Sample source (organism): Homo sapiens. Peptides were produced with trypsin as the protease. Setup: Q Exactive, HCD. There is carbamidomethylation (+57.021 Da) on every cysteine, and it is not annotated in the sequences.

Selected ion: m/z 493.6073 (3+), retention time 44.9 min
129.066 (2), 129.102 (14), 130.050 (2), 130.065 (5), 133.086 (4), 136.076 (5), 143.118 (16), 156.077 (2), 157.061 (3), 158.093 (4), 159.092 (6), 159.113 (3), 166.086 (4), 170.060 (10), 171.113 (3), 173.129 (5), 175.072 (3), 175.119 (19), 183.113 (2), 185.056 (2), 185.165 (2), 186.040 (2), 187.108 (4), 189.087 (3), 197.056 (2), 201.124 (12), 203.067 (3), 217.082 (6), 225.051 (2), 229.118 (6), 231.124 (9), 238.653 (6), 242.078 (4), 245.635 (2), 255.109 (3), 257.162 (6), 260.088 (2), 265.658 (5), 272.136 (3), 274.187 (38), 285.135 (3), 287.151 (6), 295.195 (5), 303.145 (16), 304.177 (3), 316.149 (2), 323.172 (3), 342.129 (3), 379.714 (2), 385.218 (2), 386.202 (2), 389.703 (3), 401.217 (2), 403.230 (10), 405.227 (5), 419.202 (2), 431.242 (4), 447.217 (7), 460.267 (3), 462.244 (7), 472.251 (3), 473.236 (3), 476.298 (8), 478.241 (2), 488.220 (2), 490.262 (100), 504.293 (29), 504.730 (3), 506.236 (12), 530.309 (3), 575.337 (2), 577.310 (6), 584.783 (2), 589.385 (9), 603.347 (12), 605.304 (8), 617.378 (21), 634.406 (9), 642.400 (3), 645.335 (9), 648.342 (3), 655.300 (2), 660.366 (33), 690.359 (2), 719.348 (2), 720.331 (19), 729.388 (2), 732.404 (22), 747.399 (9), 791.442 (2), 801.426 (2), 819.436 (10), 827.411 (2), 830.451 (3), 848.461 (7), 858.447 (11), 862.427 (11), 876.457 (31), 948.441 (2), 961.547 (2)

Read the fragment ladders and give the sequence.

The precursor ion at m/z 493.6073 carries charge 3+, so its neutral mass is 1477.800 Da.

y fragments, read from the C-terminus, starting with one water and one proton (19.018):
y1 175.119: +156.101 = R
y2 274.187: +99.068 = V
y3 403.230: +129.043 = E
y4 490.262: +87.032 = S
y5 603.347: +113.085 = L/I
y6 660.366: +57.019 = G
y7 747.399: +87.033 = S
y8 862.427: +115.028 = D
Delta mass, final y ion to intact peptide (MH+): 616.38 = residues left unassigned

b ions, from the N-terminus, starting at a proton (1.007):
b2 304.177: +303.170 = a gap consistent with F + R
b3 405.227: +101.050 = T
b4 504.293: +99.066 = V
b5 617.378: +113.085 = L/I
b6 732.404: +115.026 = D
b7 819.436: +87.032 = S
b8 876.457: +57.021 = G

From these steps alone: [303.170]TVLDSGLSEVR. Any L could be I.

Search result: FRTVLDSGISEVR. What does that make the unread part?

303.170 Da is FR, whose residues add up to 303.170.
The peptide's calculated mass is 1477.789 Da.

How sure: secure, 99%
Ion assignments: int GI-28 (143.12) | y1-17 (158.09) | int GI (171.11) | int TV-28 (173.13) | int DS-28 (175.07) | y1 (175.12) | int TV-18 (183.11) | int DS-18 (185.06) | int SE-28 (189.09) | int TV (201.12) | int DS (203.07) | int SE (217.08) | int LD (229.12) | int DSG-18 (242.08) | y4^2+ (245.64) | y2-17 (257.16) | int DSG (260.09) | y2 (274.19) | b2-17 (287.15) | b2 (304.18) | int LDS (316.15) | y3-18 (385.22) | y3-17 (386.20) | b7-18^2+ (401.22) | y3 (403.23) | b3 (405.23) | y4-18 (472.25) | y4-17 (473.24) | a4 (476.30) | y4 (490.26) | b4 (504.29) | a5 (589.39) | y5 (603.35) | b5 (617.38) | y6 (660.37) | y7-18 (729.39) | b6 (732.40) | y7 (747.40) | a7 (791.44) | b7-18 (801.43) | b7 (819.44) | a8 (848.46) | b8-18 (858.45) | y8 (862.43) | b8 (876.46)